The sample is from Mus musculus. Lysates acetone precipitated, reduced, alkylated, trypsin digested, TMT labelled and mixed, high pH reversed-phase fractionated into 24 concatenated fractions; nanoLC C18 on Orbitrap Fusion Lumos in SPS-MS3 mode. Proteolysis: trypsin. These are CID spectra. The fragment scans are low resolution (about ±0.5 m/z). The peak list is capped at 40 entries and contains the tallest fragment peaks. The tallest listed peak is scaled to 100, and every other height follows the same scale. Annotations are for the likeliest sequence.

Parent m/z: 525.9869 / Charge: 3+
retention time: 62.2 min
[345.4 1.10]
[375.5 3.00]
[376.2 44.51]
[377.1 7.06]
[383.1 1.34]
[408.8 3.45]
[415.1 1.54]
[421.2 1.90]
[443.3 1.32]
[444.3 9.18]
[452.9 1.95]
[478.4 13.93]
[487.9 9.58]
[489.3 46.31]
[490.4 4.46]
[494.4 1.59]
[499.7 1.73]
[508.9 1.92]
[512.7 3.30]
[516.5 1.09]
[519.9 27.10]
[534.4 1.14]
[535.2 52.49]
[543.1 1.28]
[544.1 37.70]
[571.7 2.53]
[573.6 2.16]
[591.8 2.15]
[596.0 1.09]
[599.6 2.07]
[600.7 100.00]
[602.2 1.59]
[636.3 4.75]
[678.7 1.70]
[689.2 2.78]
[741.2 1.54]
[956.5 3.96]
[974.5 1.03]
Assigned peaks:
y1 +K[TMT6plex] 376.2
y2 +L 489.3
y4 +SL 689.2
y9^2 573.6
b6^2 408.8
b7^2 +A 444.3
b8^2 +S 487.9
b9^2 +L 544.1
b10^2 +L 600.7
b8-H2O 956.5
b8-H2O^2 478.4
b9-H2O^2 535.2
b10-H2O^2 591.8
precursor-H2O^3 519.9
y1 13C 377.1
y2 13C 490.4
Peptide call: [TMT6plex]-NSGSQLASLLK[TMT6plex]
Match probability: 99%
Mods: a TMT 6/10/11-plex tag on the N-terminus and a TMT 6/10/11-plex tag on K11
Chemical formula: C63[13C]8H124N16[15N]2O21
Mass error: -0.6 ppm
Order not shown by the fragments: N1-S2, G3-L6